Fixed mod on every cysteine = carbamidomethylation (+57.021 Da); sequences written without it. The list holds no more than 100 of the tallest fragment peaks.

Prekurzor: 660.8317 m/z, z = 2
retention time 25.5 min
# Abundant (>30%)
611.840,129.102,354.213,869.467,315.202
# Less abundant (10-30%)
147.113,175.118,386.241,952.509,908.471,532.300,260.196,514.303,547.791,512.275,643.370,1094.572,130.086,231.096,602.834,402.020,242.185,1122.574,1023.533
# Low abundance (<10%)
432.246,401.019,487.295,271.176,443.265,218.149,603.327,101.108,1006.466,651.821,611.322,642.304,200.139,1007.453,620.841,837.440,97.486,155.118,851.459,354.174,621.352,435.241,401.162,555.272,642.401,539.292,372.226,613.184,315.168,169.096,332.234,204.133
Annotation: 147.113 = y1, 218.149 = y2, 315.202 = y3, 386.241 = y4, 643.370 = y6, 869.467 = y8, 435.241 = y8(2+), 200.139 = b2, 271.176 = b3, 1006.466 = b9, 129.102 = y1-18, 130.086 = y1-17, 851.459 = y8-18, 952.509 = y9-98, 1023.533 = y10-98, 512.275 = y10-98(2+), 1094.572 = y11-98, 547.791 = y11-98(2+), 354.213 = b4-98, 837.440 = b8-98, 908.471 = b9-98, 101.108 = a1, 611.840 = parent-98(2+), 651.821 = parent-18(2+), 169.096 = AP internal, 555.272 = PEKEA internal
Possible sequences:
  KAAT(+79.97)PEKEAPAK | 99%
Mods: phosphorylation on T4
Molecular formula: C54H94N15O21P
Calculated monoisotopic mass: 1319.6486 Da
Precursor mass error: +0.2 ppm
Matched intensity: 72%
Measured neutral mass: 1319.649 Da

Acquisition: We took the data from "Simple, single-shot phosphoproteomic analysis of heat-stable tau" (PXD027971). Organisms in this study: Macaca mulatta and Rattus norvegicus. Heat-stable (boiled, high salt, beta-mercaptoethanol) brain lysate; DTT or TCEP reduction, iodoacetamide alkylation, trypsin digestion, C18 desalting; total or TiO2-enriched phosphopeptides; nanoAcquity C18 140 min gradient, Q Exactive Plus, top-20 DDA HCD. Sample details: material: dorsolateral prefrontal cortex; time: 28.6 years of age; age group: aged; extract: heat-stable fraction, total lysate (unenriched). Proteins were proteolysed with trypsin.